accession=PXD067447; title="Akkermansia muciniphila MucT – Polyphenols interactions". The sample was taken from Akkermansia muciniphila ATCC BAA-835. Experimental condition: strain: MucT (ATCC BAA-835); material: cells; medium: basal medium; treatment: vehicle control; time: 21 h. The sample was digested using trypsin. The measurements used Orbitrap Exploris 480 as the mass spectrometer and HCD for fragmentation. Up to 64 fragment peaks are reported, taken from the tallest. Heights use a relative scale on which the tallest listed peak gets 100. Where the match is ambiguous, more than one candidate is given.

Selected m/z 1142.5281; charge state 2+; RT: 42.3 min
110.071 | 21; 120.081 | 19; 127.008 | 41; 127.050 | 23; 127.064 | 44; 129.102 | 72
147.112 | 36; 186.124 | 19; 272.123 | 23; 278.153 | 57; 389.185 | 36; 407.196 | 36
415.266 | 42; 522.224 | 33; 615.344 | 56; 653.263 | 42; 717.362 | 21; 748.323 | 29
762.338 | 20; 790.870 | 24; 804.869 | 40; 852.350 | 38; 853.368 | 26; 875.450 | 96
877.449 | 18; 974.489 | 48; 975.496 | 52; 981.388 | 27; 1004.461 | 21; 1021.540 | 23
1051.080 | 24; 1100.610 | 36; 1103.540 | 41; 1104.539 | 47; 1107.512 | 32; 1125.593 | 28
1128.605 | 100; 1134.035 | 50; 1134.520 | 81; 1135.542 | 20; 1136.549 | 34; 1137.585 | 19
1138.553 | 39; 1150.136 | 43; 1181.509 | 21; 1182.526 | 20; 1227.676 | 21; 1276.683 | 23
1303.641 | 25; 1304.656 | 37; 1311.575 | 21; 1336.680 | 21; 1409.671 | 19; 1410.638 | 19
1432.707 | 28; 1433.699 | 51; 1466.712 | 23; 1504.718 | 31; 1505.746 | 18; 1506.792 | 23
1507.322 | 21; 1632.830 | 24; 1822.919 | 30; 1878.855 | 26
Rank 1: C[Propionamide]RTQMALVESIEAQMDEMK, 65%
Observed mass: 2283.042 Da
Peak identities: 129.102 (y1-H2O), 147.112 (y1), 278.153 (y2), 389.185 (y3-H2O), 407.196 (y3), 522.224 (y4), 653.263 (y5), 762.338 (b6), 852.350 (y7), 974.489 (b8), 975.496 (b8 iso1), 981.388 (y8), 1103.540 (b9), 1104.539 (b9 iso1), 1181.509 (y10), 1303.641 (b11), 1432.707 (b12), 1504.718 (y13-H2O)